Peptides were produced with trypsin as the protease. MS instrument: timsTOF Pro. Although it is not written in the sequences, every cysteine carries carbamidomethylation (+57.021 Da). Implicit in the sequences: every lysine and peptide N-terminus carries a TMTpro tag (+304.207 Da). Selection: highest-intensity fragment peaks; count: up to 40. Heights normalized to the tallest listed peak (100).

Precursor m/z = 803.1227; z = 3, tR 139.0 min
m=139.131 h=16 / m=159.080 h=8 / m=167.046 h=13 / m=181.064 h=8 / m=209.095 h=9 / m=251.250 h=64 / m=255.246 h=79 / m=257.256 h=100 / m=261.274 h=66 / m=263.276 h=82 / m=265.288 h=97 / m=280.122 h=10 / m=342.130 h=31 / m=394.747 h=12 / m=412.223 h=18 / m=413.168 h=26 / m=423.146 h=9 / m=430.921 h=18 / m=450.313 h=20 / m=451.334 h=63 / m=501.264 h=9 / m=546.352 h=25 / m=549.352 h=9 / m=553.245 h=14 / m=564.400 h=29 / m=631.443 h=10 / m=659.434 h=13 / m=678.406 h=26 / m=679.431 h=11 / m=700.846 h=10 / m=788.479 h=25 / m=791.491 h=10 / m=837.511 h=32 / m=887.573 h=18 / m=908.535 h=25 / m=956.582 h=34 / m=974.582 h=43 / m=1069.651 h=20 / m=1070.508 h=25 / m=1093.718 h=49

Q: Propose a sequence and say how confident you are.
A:
  QIIEVSLPEDAASADLK	99%

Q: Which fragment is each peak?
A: 974.582 b6, 956.582 b6-H2O, 837.511 y5, 342.130 int. PED, 564.400 y2, 413.168 int. PEDA, 546.352 b2, 908.535 y6, 788.479 b4, 1069.651 b7-H2O, 659.434 b3, 679.431 y3, 631.443 a3

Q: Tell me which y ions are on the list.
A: y2, y3, y5 and y6.

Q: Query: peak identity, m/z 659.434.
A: That peak, m/z 659.434, is b3: the first 3 residues (QII), charge 1+.